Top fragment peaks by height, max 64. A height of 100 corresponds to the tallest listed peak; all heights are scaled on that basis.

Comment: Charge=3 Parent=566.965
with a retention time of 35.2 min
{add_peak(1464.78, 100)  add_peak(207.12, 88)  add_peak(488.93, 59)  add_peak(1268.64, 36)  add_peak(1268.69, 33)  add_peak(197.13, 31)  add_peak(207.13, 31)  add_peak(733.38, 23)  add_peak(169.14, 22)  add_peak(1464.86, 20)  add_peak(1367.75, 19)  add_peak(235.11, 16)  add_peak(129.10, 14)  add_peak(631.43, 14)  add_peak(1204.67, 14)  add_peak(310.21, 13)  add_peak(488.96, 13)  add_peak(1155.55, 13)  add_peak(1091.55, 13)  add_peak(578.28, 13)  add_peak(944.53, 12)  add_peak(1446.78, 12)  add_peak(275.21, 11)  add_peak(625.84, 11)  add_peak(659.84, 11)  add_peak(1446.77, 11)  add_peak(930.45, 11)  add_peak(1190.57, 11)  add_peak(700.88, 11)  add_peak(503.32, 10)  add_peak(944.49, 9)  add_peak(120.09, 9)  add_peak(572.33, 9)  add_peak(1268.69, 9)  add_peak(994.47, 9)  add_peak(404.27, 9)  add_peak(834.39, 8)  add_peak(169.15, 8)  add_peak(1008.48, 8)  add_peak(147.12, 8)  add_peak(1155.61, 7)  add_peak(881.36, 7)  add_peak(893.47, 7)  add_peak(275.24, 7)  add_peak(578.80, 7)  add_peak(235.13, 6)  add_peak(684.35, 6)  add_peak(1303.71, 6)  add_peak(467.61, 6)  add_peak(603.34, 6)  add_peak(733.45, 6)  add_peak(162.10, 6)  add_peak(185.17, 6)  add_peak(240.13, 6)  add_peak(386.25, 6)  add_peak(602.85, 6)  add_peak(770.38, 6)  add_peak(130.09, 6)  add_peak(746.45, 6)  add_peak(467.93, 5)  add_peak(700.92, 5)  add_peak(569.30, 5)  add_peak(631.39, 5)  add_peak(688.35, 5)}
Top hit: SFPVLFDM(ox)DKVEKK 99%
Mods: oxidation on M8
Elemental formula: C78H123N17O23S
Intensity explained: 54%
Cleavages seen: 11 of 13
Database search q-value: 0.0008
Residues whose order the peaks leave open: S1-F2, V11-E12
Peaks accounted for:
147.12 → y1
275.21 → y2
503.32 → y4
631.43 → y5
746.45 → y6
893.47 → y7
1008.48 → y8
1155.55 → y9
578.28 → y9^2
1268.64 → y10
1367.75 → y11
684.35 → y11^2
1464.78 → y12
488.93 → y12^3
235.11 → b2
129.10 → y1-H2O
130.09 → y1-NH3
386.25 → y3-H2O
569.30 → y9-H2O^2
1204.67 → y10-CH4SO
625.84 → y10-H2O^2
1303.71 → y11-CH4SO
1446.77 → y12-H2O
207.12 → a2
310.21 → PVL internal

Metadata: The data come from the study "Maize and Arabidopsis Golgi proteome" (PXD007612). The study's record names Arabidopsis thaliana and Zea mays. The study compares the proteomes of ER and Golgi membranes isolated by flotation centrifugation from etiolated maize coleoptiles and young Arabidopsis leaves, focusing on cell wall synthesis enzymes. Maize Golgi membranes were further separated by free-flow electrophoresis into fractions to examine how the proteins are distributed across them. The peptides come from proteins digested with trypsin. MS used: TripleTOF 5600.